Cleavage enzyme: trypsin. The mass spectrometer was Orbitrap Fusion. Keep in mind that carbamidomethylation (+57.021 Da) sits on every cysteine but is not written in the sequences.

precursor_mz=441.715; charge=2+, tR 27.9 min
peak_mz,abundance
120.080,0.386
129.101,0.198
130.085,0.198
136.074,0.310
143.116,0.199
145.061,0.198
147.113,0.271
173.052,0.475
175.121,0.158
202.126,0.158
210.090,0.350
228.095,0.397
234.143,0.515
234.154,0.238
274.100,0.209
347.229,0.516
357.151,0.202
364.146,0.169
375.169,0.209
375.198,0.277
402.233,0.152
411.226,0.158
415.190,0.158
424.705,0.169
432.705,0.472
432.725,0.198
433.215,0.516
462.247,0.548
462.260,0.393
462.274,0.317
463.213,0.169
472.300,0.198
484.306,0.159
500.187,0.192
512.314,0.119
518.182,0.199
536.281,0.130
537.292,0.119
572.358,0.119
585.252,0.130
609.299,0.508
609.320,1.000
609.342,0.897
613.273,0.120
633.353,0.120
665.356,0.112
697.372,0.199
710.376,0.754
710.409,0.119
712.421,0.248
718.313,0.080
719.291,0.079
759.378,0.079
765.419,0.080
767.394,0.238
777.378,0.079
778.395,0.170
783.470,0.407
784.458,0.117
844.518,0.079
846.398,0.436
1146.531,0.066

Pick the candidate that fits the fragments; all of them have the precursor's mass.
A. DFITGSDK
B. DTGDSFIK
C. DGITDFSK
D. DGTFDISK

The answer is D, DGTFDISK. Matches (b and y ions) = 2 for A, 4 for B, 5 for C and 9 for D.

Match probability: 99%
Fragment assignments:
y1+ 147.113
y2+ 234.143
y3+ 347.229
y4+ 462.260
y5+ 609.320
y6+ 710.376
y7+ 767.394
b2+ 173.052
b3+ 274.100
y1-H2O+ 129.101
y1-NH3+ 130.085
y7-H2O++ 375.198
b5-H2O+ 518.182
b7-H2O+ 718.313
a2+ 145.061
parent-H2O++ 432.705
imm. F 120.080